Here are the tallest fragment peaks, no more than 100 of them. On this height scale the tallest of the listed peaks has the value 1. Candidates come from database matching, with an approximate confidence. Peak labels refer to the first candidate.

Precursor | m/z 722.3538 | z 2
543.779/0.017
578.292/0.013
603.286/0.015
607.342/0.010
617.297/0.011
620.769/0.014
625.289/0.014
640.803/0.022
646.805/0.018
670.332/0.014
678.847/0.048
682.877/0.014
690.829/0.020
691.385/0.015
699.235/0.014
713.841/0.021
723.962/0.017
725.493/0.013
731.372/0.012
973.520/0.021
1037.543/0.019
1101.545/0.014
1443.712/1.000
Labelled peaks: [(603.286, "y5"), (731.372, "y6"), (973.520, "y8"), (1101.545, "y9"), (678.847, "y12++"), (578.292, "b11++"), (670.332, "y12-NH3++"), (713.841, "precursor-NH3++"), (1443.712, "precursor")]
Likeliest peptide: SPSAQELKEQGNR, probability 90%
Mods: none
Molecular formula: C58H98N20O23
Theoretical neutral mass: 1442.7114 Da
Precursor mass error: -12.7 ppm
Intensity explained: 84%
Bonds covered: 6 of 12
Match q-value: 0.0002
Protein match: E3 ubiquitin-protein ligase CHIP (STUB1, Q9UNE7)
Organism: Homo sapiens
Order not fixed by the main ion series: P2-A4, E6-L7, E9-G11, N12-R13

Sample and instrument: The origin of the sample is Homo sapiens. The study examines protein persulfidation and total proteome changes in esophageal epithelium across healthy squamous, reflux-exposed (GERD) and metaplastic (Barrett's esophagus) tissue from patients. Experimental models altering hydrogen sulfide levels are also used. Experimental condition: material: esophageal biopsy. The digestion used trypsin. The instrument in this experiment was timsTOF Pro 2.